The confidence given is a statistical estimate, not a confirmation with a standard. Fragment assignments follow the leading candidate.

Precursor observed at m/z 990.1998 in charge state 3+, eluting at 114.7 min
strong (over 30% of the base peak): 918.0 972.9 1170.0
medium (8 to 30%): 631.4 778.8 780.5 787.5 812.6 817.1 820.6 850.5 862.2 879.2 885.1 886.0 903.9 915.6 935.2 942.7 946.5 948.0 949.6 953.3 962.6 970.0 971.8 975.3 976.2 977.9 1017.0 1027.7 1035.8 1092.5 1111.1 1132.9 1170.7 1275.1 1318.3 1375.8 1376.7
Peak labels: 1170.0 (b23(2+)); 1275.1 (b25(2+)); 1375.8 (b27(2+)); 942.7 (b19(2+)); 850.5 (b25(3+)); 631.4 (y6); 915.6 (y8); 787.5 (y7); 1318.3 (b26(2+)); 885.1 (b18(2+)); 812.6 (b8 or b24(3+)); 1027.7 (b21(2+))
Likeliest peptide: TGKPLSVELGPGIMGAIFDGIQRPLSDIS - probable, 90%
Calculated monoisotopic mass: 2967.5739 Da
Error: +1.2 ppm
Matched intensity: 37%
Cleavages seen: 8 of 28
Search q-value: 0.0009
Source protein: V-type proton ATPase catalytic subunit A (ATP6V1A, P38606)
Protein positions: 82-110
Measured neutral mass: 2967.578 Da
Specificity: one end was not made by the enzyme
Residues the ladder does not order: T1-F18, G20-I21, P24-L25, I28-S29

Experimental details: Taxonomy: Homo sapiens. Conditions of this sample: strain: HUVEC; material: cells. enzyme=trypsin. Instrument: LTQ Orbitrap Elite, CID. The fragment scans are low resolution (about ±0.5 m/z).